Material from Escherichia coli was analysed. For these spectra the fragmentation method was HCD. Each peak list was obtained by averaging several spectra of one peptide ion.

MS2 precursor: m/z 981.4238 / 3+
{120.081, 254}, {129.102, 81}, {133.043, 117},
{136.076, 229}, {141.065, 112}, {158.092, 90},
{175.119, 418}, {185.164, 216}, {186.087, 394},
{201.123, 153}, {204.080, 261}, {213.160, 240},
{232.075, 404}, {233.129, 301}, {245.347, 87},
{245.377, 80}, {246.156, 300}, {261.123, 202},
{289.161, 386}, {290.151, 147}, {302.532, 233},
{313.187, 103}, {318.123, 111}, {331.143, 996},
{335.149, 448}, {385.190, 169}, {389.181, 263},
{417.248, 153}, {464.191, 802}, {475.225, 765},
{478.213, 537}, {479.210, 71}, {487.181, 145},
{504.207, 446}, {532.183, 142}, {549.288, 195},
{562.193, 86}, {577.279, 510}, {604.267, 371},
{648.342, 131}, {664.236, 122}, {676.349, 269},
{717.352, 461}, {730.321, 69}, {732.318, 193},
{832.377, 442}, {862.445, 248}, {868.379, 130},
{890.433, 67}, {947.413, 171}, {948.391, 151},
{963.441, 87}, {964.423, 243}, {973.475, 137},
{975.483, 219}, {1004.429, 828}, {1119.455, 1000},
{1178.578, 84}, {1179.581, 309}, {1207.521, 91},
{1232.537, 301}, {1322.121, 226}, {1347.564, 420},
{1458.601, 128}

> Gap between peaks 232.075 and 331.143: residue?
The separation is 99.068, consistent with valine (V) at residue mass 99.068.

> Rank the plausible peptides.
C(cam)AVFVVEQNC(cam)PYQDIDGDDLEGENR
Confidence: 0.99

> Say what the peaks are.
  120.08 F immonium
  133.04 a1+
  136.08 Y immonium
  158.09 y1-NH3+
  175.12 y1+
  204.08 a2+
  232.08 b2+
  233.13 int(PY-CO)
  261.12 int(PY)
  289.16 y2+
  331.14 b3+
  389.18 int(PYQ)
  417.25 int(AVFV)
  475.23 y4+
  478.21 b4+
  479.21 b4+ iso1
  504.21 int(PYQD)
  532.18 int(EQNC(cam))
  549.29 a5+
  577.28 b5+
  604.27 y5+
  676.35 b6+
  717.35 y6+
  732.32 int(PYQDID)
  832.38 y7+
  868.38 y15++
  947.41 y8+
  948.39 y16++
  1004.43 y9+
  1119.46 y10+
  1207.52 b10+
  1232.54 y11+
  1347.56 y12+
  1458.60 y13-NH3+

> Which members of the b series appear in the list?
b2, b3, b4, b5, b6 and b10.

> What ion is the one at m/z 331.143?
mz=331.143; ion=b3+; description=the first 3 residues (CAV), charge 1+